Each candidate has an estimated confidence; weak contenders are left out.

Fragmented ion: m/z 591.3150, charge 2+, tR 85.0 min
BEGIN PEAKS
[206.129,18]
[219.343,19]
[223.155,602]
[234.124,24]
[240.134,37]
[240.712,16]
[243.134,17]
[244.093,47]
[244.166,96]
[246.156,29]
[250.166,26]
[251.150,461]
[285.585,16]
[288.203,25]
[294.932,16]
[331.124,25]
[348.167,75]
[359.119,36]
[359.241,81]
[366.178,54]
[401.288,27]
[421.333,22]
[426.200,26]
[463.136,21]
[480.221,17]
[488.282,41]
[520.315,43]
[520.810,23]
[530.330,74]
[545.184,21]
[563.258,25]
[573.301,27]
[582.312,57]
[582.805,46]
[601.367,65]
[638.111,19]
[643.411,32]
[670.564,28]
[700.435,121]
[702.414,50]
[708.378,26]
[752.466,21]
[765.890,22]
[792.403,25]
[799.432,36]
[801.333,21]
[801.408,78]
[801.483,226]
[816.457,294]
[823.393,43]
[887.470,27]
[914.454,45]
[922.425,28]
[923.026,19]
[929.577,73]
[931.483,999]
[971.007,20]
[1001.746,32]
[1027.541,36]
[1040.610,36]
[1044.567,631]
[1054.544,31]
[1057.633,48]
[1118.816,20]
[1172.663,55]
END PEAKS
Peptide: HLDNTLELAR
ID confidence: secure
Molecular formula: C50H84N16O17
Calculated mass: 1180.6200 Da
Precursor error: -3.9 ppm
Share of listed intensity explained: 69%
Cleavages seen: 8 of 9
Source protein: O-acetylhomoserine (Thiol)-lyase (cysD, Q8KES8)
Residues: 299-308
Precursor neutral mass: 1180.615 Da
Residues whose order the peaks leave open: A9-R10
Peaks accounted for: y2 at 246.156, y3 at 359.241, y4 at 488.282, y5 at 601.367, y6 at 702.414, y7 at 816.457, y8 at 931.483, y9 at 1044.567, b2 at 251.150, b3 at 366.178, b4 at 480.221, b7 at 823.393, y7-NH3 at 799.432, y8-NH3 at 914.454, y9-NH3 at 1027.541, b3-H2O at 348.167, b5-H2O at 563.258, a2 at 223.155, p-H2O^2 at 582.312, p-NH3^2 at 582.805, int. LE at 243.134, int. DNT at 331.124
Likely interfering peptide: AVADNEDQKTGIEIIR, 3+, precursor 591.31. Ions: y2 at 288.203, y3 at 401.288, y4 at 530.330, y5 at 643.411, y6 at 700.435, y7 at 801.483, y8 at 929.577, y9 at 1057.633, y10 at 1172.663

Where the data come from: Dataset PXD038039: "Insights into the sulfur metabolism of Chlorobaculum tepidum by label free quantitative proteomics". Sample source (organism): Chlorobaculum tepidum TLS. Sample details: material: whole cell lysate; time: 40 hours post incubation. The digest was prepared with trypsin. Ions fragmented via HCD.